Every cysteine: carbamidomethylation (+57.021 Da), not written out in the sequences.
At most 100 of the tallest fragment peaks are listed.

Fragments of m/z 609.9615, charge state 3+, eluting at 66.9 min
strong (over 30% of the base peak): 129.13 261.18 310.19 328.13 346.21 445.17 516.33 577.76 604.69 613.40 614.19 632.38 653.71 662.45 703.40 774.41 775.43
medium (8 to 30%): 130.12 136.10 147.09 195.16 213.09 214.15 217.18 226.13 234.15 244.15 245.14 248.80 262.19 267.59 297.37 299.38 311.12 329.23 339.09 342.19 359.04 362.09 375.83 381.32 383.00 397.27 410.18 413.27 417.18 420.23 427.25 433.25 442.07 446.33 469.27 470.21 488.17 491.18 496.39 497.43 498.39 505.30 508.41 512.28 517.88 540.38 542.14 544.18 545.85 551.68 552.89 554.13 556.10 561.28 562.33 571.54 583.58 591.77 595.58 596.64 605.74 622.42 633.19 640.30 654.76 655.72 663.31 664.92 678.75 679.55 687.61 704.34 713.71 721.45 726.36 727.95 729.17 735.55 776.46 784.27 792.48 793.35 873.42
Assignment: RRNS[+79.9663]TNQGLTDMINK (confidence 85%); or RRNST[+79.9663]NQGLTDMINK (confidence 10%)
The site of the modification is ambiguous.
Bond coverage: 8 of 14
Observed mass: 1826.863 Da
Order not fixed by the main ion series: R1-N3, S4-Q7, G8-L9
Fragment ions for the leading candidate: 662.45 is b11++; 613.40 is b11-H3PO4++; 577.76 is precursor-H3PO4+++; 604.69 is b10++; 129.13 is a1+ or y1-H2O+; 261.18 is y2+; 727.95 is b12++; 147.09 is y1+; 505.30 is y4+; 248.80 is b4-H3PO4++; 721.45 is y6+; 469.27 is b7++; 735.55 is b13-H3PO4++; 427.25 is b3+

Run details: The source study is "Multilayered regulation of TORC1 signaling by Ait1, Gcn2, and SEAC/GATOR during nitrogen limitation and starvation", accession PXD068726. The specimen is from Saccharomyces cerevisiae. Proteins were cut into peptides with trypsin. Data acquired on Orbitrap Fusion Lumos. Fragment tolerance: 0.5 m/z.